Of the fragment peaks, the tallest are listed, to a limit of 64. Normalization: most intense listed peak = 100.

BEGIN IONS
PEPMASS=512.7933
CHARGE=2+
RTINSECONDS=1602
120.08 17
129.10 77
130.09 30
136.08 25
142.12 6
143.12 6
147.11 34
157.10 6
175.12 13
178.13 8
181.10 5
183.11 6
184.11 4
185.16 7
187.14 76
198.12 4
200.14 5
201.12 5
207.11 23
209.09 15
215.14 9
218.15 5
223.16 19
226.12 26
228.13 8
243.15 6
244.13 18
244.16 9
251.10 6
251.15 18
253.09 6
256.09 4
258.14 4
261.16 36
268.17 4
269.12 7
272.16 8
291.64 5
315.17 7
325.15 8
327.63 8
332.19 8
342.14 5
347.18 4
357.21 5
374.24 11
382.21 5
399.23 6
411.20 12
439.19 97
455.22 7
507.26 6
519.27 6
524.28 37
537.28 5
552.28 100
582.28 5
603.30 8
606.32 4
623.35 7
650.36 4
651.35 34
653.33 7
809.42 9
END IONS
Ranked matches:
1. HLN(deam)ATIINK | 45%
Precursor neutral mass: 1023.572 Da
Matched peaks:
129.10 y1-H2O
261.16 y2
651.35 b6
147.11 y1
130.09 y1-NH3
223.16 a2
244.13 y2-NH3
251.15 b2
374.24 y3
244.16 y4^2
623.35 a6
243.15 y2-H2O
357.21 y3-NH3

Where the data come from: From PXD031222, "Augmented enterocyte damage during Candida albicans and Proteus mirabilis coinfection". Organisms in this study: Candida albicans and Proteus mirabilis HI4320. Conditions of this sample: strain: HI4320; medium: KBM cell culture medium; treatment: none (unconditioned medium); time: 5 h. Proteins were proteolysed with trypsin. Instrument | Q Exactive HF.